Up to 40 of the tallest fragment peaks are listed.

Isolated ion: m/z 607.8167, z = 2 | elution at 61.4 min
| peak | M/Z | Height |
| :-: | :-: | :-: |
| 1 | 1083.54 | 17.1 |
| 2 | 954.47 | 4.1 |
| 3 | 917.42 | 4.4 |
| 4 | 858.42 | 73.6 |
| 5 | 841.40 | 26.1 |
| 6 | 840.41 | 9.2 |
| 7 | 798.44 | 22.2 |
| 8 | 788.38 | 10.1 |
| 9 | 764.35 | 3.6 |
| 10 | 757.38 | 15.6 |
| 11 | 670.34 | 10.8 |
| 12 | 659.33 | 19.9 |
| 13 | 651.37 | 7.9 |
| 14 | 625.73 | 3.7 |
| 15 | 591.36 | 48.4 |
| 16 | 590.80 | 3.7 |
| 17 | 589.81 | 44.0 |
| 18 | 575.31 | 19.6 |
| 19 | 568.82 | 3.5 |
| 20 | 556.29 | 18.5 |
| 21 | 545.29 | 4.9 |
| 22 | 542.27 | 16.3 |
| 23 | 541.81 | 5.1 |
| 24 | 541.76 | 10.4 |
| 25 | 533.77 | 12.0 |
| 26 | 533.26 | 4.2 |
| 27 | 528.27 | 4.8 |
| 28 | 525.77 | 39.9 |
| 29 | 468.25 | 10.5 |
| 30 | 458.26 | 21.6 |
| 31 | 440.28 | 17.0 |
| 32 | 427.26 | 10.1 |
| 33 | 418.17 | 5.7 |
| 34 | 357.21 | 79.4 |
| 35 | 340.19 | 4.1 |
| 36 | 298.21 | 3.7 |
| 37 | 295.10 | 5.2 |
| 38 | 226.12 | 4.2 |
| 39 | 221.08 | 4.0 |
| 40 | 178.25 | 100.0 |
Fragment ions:
y3 +PQL: 357.21
y4 +T: 458.26
y5 +S: 545.29
y6 +N: 659.33
y7 +E: 788.38
y8 +E: 917.42
b3 +ALL: 298.21
b4 +E: 427.26
b5 +E: 556.29
b6 +N: 670.34
b7 +S: 757.38
b8 +T: 858.42
b10 +PQ: 1083.54
y3-17: 340.19
y5-17: 528.27
b8-18: 840.41
b8-17: 841.40
internal PQ: 226.12
Interpretation: ALLEENSTPQL, 0.99
Mods: none
Molecular formula: C52H87N13O20
Calculated monoisotopic mass: 1213.6190 Da
Precursor mass error: -0.2 ppm
Bond coverage: 7 of 10
Protein: Polyamine deacetylase HDAC10 (HDAC10, Q969S8)
Location: 607-617
Stretches of unproven order: A1-L3, P9-Q10

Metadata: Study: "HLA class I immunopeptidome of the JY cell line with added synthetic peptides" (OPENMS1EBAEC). Sample organism: Homo sapiens. Recorded for this sample: strain: JY cell line. No protease digestion was performed before the peptides were measured. Acquired with CID fragmentation.